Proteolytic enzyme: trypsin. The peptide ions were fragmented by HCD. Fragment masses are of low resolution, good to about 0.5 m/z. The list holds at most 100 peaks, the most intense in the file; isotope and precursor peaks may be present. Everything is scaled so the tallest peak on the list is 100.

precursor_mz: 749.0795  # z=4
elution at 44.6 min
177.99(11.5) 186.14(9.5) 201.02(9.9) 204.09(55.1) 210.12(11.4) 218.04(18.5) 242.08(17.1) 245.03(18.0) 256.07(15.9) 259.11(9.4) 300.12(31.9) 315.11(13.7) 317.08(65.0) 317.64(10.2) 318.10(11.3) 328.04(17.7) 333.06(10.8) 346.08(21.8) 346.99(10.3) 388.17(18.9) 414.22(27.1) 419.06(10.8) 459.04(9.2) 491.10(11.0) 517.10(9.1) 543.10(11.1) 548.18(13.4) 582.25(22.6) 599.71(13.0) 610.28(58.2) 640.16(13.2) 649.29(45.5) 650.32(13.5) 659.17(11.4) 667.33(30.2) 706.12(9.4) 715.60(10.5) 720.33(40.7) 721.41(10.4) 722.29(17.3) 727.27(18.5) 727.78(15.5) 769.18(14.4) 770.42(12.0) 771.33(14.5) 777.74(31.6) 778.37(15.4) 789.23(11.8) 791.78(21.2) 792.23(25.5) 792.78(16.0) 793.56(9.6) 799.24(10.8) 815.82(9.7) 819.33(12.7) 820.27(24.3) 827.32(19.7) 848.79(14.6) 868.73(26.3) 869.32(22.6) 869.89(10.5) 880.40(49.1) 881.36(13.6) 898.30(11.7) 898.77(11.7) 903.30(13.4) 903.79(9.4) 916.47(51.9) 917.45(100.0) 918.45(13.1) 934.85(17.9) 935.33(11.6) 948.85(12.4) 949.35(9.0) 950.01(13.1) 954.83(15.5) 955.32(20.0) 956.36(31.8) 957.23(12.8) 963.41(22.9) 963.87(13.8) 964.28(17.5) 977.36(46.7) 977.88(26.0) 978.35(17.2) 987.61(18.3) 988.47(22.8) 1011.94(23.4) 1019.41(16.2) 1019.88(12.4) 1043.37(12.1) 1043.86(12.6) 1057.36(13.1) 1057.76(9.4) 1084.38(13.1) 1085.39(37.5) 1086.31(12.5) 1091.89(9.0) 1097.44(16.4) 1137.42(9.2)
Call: C[Carbamidomethyl]RPPVGC[Carbamidomethyl]EELVREPGC[Carbamidomethyl]GC[Carbamidomethyl]C[Carbamidomethyl]ATC[Carbamidomethyl]ALGK
Probability correct: 99%
Runners-up: none
Modified residues: carbamidomethylation on C1, carbamidomethylation on C7, carbamidomethylation on C16, carbamidomethylation on C18, carbamidomethylation on C19 and carbamidomethylation on C22; Formula: C118H197N39O40S6; Monoisotopic mass: 2992.2904 Da; Precursor error: -0.5 ppm
Peak assignments: 204.09 is y2, 256.07 is b4^2, 300.12 is b2-17 or y3-17, 317.08 is b2 or y3, 388.17 is y4, 414.22 is b3 or b7^2, 548.18 is y5, 610.28 is b5, 649.29 is y6, 667.33 is b6, 720.33 is y7, 721.41 is y7 13C, 727.27 is b12^2, 791.78 is b13^2, 827.32 is b7, 848.79 is y15^2, 880.40 is y8, 881.36 is y8 13C, 898.30 is y16^2, 948.85 is b16^2, 954.83 is y17^2, 956.36 is b8, 957.23 is b8 13C, 977.36 is b17^2, 1019.41 is y18^2, 1085.39 is b9, 1086.31 is b9 13C, 1097.44 is y10, 1137.42 is b19^2